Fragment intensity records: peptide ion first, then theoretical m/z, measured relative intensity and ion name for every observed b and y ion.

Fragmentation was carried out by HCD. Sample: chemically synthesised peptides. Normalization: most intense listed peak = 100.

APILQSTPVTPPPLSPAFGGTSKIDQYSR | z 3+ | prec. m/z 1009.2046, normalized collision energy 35
169.097[65] [b2],175.119[13] [y1],262.151[7] [y2],282.181[55] [b3],
395.265[22] [b4],425.214[7] [y3],523.324[27] [b5],553.273[100] [y4],
606.304[4] [y11^2+],610.356[6] [b6],668.300[20] [y5],679.839[9] [y12^2+],
711.404[11] [b7],715.357[5] [y13^2+],763.884[22] [y14^2+],781.384[20] [y6],
807.400[10] [y15^2+],907.525[3] [b9],909.479[11] [y7],912.468[17] [y17^2+],
960.994[66] [y18^2+],996.511[11] [y8],1008.572[5] [b10],1009.521[45] [y19^2+],
1060.045[2] [y20^2+],1097.559[8] [y9],1154.580[12] [y10],1211.601[37] [y11],
1358.670[18] [y12],1429.707[10] [y13],1526.760[56] [y14],1613.792[19] [y15],
1726.876[5] [y16],1823.929[17] [y17],1920.981[8] [y18]

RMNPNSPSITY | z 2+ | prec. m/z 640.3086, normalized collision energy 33
182.081[68] [y1],283.129[100] [y2],288.149[7] [b2],307.147[6] [b5^2+],
350.663[18] [b6^2+],402.192[35] [b3],442.706[5] [b8^2+],499.245[3] [b4],
499.248[3] [b9^2+],549.772[16] [b10^2+],580.298[9] [y5],613.287[28] [b5],
700.320[77] [b6],884.404[99] [b8],997.488[80] [b9],1098.536[19] [b10]

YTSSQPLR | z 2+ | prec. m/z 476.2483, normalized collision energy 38
175.119[100] [y1],265.118[12] [b2],385.256[28] [y3],600.346[27] [y5],
687.378[77] [y6],788.426[34] [y7]

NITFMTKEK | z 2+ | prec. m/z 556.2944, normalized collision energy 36
147.113[18] [y1],228.134[33] [b2],253.153[5] [y4^2+],276.155[13] [y2],
329.182[9] [b3],404.250[20] [y3],442.731[2] [y7^2+],505.298[32] [y4],
636.339[33] [y5],783.407[36] [y6],884.455[100] [y7]

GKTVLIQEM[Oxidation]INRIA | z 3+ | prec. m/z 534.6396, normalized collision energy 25
186.124[30] [b2],203.139[19] [y2],287.171[7] [b3],293.687[6] [y5^2+],
306.708[16] [b6^2+],359.240[18] [y3],367.205[26] [y6^2+],370.737[24] [b7^2+],
386.240[27] [b4],431.726[19] [y7^2+],435.258[13] [b8^2+],473.283[89] [y4],
495.755[83] [y8^2+],499.324[76] [b5],508.776[18] [b9^2+],552.298[28] [y9^2+],
565.318[4] [b10^2+],586.367[87] [y5],608.840[18] [y10^2+],612.408[100] [b6],
700.390[53] [b12^2+],733.403[54] [y6],740.466[23] [b7],756.932[15] [b13^2+],
862.445[75] [y7],869.509[12] [b8],990.504[17] [y8],1016.544[12] [b9]

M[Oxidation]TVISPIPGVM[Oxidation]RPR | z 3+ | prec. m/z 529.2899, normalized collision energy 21
249.090[26] [b2],348.159[18] [b3],414.729[2] [y7^2+],461.243[6] [b4],
519.797[25] [y9^2+],548.275[2] [b5],563.313[58] [y10^2+],619.856[100] [y11^2+],
669.390[54] [y12^2+],719.914[9] [y13^2+]

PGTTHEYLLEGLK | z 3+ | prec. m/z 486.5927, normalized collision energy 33
147.113[82] [y1],155.081[26] [b2],159.113[6] [y3^2+],247.622[61] [b5^2+],
256.129[8] [b3],260.197[21] [y2],312.143[94] [b6^2+],317.218[53] [y3],
357.177[6] [b4],393.674[47] [b7^2+],446.261[40] [y4],450.217[32] [b8^2+],
494.236[34] [b5],506.759[8] [b9^2+],551.301[39] [y9^2+],559.345[64] [y5],
571.280[11] [b10^2+],599.791[6] [b11^2+],601.824[20] [y10^2+],623.278[25] [b6],
652.348[13] [y11^2+],680.859[100] [y12^2+],786.342[14] [b7],835.492[46] [y7],
899.426[18] [b8],964.535[29] [y8],1012.510[5] [b9],1198.574[7] [b11]

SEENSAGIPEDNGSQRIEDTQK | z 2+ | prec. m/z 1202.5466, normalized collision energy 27
346.124[3] [b3],376.219[21] [y3],460.167[3] [b4],491.246[4] [y4],
618.237[3] [b6],620.289[5] [y5],675.258[13] [b7],760.353[8] [y13^2+],
788.342[18] [b8],808.879[23] [y14^2+],889.474[3] [y7],893.932[15] [y16^2+],
929.451[7] [y17^2+],972.966[8] [y18^2+],1029.988[16] [y19^2+],1094.509[19] [y20^2+],
1104.564[3] [y9],1129.494[6] [b21^2+],1275.629[31] [y11],1390.656[7] [y12],
1519.698[3] [y13],1616.751[100] [y14],1729.835[3] [y15],1786.857[10] [y16],
1913.847[4] [b18]

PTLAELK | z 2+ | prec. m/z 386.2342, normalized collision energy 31
147.113[52] [y1],199.108[38] [b2],260.197[62] [y2],312.192[8] [b3],
383.229[11] [b4],389.239[11] [y3],460.277[36] [y4],512.271[15] [b5],
573.361[59] [y5],674.408[100] [y6]

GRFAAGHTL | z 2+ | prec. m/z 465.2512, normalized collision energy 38
132.102[5] [y1],214.130[7] [b2],233.150[9] [y2],252.140[1] [b5^2+],
349.180[12] [b7^2+],358.690[1] [y7^2+],361.198[2] [b3],370.208[1] [y3],
399.704[20] [b8^2+],432.235[4] [b4],498.267[1] [y5],503.272[10] [b5],
560.294[100] [b6],569.304[1] [y6],697.353[8] [b7],716.373[1] [y7]

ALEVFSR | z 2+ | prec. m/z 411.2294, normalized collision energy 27
175.119[8] [y1],185.128[37] [b2],262.151[8] [y2],314.171[14] [b3],
319.169[2] [y5^2+],375.711[3] [y6^2+],409.219[31] [y3],508.288[43] [y4],
560.308[2] [b5],637.330[100] [y5],750.414[4] [y6]